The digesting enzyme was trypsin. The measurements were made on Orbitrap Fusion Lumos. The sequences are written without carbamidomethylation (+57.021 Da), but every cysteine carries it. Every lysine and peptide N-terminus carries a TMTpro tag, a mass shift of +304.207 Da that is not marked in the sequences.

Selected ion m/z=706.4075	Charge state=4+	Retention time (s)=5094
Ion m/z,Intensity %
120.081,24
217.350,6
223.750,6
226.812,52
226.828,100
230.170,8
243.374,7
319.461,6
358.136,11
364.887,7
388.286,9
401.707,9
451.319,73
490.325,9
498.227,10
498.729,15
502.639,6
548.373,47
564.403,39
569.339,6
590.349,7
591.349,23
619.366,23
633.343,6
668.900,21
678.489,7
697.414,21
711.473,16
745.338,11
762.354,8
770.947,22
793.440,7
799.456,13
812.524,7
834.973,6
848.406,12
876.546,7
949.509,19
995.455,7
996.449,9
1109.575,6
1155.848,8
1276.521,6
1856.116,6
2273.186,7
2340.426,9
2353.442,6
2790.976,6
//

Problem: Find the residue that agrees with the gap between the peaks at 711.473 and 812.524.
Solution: The spacing of 101.051 matches threonine (T), whose residue mass is 101.048.

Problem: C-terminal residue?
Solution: K, that is, lysine.

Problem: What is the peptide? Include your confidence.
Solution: ELKEEVGFGANDLTFLK
ID confidence: very strong

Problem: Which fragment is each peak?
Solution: 451.319 -> y1 +K | 564.403 -> y2 +L | 711.473 -> y3 +F | 812.524 -> y4 +T | 793.440 -> y12 2+ | 490.325 -> b3 2+ +ELK | 619.366 -> b5 2+ +EE | 668.900 -> b6 2+ +V | 697.414 -> b7 2+ +G | 770.947 -> b8 2+ +F | 799.456 -> b9 2+ +G | 834.973 -> b10 2+ +A | 949.509 -> b12 2+ +ND | 358.136 -> int(GAND) | 120.081 -> immonium F

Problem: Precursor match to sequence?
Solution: Calculation gives m/z 706.4085, hence an error of -1.4 ppm.